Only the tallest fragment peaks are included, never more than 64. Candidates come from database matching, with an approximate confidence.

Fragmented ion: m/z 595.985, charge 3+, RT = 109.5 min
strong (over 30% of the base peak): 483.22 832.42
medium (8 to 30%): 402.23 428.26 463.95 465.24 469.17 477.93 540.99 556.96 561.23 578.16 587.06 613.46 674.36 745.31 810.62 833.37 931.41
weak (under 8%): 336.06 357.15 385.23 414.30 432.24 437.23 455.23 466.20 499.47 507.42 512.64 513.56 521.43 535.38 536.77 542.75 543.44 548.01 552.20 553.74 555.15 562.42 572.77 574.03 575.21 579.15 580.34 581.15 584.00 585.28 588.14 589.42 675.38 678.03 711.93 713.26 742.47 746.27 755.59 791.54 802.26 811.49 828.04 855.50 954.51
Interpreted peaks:
* 432.24 = y3 +EHF
* 561.23 = y4 +E
* 674.36 = y5 +I
* 745.31 = y6 +A
* 832.42 = y7 +S
* 931.41 = y8 +V
* 855.50 = b7
* 428.26 = b7^2+
* 954.51 = b8 +V
* 477.93 = b8^2+
* 521.43 = b9^2+ +S
* 556.96 = b10^2+ +A
* 540.99 = b14^3+
* 613.46 = b5 or b11^2+
* 675.38 = y5 M+1
* 746.27 = y6 M+1
* 833.37 = y7 M+1
Suggested sequence: KKELNELVSAIEEHF
Confidence in the match: 99%
Also possible: none
Modified residues: none; Explained intensity: 34%; Bonds covered: 7 of 14; Protein's organism: Homo sapiens; Neutral mass: 1784.933 Da; Residues the ladder does not order: K1-L7, E13-H14

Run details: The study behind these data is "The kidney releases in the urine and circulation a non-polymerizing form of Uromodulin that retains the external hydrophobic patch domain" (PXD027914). Sample organism: Homo sapiens. Experimental condition: method: Orbitrap Fusion Lumos, chymotrypsin digest, CID. The protease here was chymotrypsin. Fragmentation mode: CID. Fragments were measured at unit resolution, so match them within 0.5 m/z.